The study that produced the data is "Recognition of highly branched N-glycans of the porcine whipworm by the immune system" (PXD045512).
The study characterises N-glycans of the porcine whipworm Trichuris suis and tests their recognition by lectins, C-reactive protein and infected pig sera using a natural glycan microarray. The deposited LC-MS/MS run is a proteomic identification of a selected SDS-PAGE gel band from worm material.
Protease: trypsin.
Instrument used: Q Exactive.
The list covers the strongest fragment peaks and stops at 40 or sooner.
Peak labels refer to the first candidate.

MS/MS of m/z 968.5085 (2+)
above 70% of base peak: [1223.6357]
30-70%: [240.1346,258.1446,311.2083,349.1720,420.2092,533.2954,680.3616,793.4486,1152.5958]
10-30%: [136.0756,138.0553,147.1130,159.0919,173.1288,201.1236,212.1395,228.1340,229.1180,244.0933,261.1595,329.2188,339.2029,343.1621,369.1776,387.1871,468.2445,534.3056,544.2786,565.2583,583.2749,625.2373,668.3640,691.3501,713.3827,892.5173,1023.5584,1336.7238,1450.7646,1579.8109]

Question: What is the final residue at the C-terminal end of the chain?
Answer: Lysine, i.e. K.

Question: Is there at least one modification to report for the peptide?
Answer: Negative.

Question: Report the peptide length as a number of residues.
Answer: Residues: 18.

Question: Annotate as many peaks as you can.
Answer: 147.11 = y1; 349.17 = y3; 420.21 = y4; 533.30 = y5; 680.36 = y6; 793.45 = y7; 892.52 = y8; 1023.56 = y9; 1152.60 = y10; 1223.64 = y11; 1336.72 = y12; 1450.76 = y13; 1579.81 = y14; 258.14 = b3; 713.38 = b7; 240.13 = b3-H2O; 339.20 = b4-H2O; 468.24 = b5-H2O; 583.27 = b6-NH3; 173.13 = TV-CO internal; 201.12 = TV internal; 228.13 = NI internal; 229.12 = VE internal; 244.09 = EN internal; 261.16 = LF internal; 343.16 = VEN internal; 387.19 = GTVE internal

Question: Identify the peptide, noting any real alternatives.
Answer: VGTVENIAEMVLFLASDK (confidence 99%)

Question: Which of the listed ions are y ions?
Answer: y1, y3, y4, y5, y6, y7, y8, y9, y10, y11, y12, y13 and y14.

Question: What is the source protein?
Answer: Oxidoreductase, short chain dehydrogenase/reductase family protein (M513_12618, A0A085LNF8), residues 209 to 226; the same sequence is also encoded elsewhere (other genes: 1).